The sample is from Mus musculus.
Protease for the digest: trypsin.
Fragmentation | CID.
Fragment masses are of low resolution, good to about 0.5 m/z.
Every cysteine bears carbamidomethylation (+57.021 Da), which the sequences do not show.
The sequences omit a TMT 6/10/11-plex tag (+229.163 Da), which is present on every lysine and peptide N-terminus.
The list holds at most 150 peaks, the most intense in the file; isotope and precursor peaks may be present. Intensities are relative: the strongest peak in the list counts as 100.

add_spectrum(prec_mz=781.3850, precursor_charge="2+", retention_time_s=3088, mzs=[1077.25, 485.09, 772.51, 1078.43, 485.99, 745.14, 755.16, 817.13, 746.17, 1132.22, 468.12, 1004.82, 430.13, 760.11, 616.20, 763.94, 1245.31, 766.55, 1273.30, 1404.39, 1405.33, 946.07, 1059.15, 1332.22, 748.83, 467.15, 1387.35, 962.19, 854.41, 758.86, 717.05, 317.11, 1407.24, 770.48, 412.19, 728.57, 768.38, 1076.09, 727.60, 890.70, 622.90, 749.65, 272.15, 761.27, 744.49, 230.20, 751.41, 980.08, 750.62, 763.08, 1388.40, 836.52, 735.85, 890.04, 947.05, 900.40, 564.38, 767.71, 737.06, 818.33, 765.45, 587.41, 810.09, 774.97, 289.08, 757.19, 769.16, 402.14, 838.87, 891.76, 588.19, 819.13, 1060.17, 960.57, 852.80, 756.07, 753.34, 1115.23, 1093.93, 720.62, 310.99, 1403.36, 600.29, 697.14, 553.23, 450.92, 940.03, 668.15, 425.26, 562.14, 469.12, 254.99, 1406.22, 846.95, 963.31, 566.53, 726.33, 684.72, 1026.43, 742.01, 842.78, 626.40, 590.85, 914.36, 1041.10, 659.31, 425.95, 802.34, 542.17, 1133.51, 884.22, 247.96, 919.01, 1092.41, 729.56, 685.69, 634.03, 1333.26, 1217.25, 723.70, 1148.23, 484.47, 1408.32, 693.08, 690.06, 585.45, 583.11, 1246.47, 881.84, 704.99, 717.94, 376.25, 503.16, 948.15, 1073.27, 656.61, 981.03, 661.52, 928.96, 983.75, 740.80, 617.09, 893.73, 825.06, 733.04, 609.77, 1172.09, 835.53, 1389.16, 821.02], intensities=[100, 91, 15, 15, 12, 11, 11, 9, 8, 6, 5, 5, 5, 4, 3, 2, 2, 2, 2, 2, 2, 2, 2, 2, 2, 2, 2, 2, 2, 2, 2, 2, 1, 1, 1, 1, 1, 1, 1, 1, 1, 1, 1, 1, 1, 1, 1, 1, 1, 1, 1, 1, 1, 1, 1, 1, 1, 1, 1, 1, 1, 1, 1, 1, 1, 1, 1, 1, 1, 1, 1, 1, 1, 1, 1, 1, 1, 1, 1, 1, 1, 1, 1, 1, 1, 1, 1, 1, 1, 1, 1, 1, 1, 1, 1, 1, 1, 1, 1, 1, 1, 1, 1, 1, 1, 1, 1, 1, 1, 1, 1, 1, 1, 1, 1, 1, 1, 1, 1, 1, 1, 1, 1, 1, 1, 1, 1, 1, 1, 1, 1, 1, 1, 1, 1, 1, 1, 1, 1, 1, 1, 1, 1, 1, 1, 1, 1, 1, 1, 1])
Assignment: SIWEGCDPVNR - 0.99
Modifications: only the fixed ones; Monoisotopic mass: 1560.7558 Da; Precursor error: -0.2 ppm; Matched intensity: 65%; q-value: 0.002; Specificity: one end was not made by the enzyme; Stretches of unproven order: C6-D7, P8-V9, N10-R11
Ions assigned: 1077.25 (b7) | 485.09 (y4) | 1078.43 (b7 M+1) | 485.99 (y4 M+1) | 745.14 (b4) | 817.13 (y7) | 1132.22 (y9) | 468.12 (y4-NH3) | 430.13 (b2) | 760.11 (y6) | 616.20 (b3) | 1245.31 (y10) | 1273.30 (b9) | 761.27 (y6 M+1) | 818.33 (y7 M+1) | 469.12 (y4-NH3 M+1) | 1246.47 (y10 M+1) | 617.09 (b3 M+1)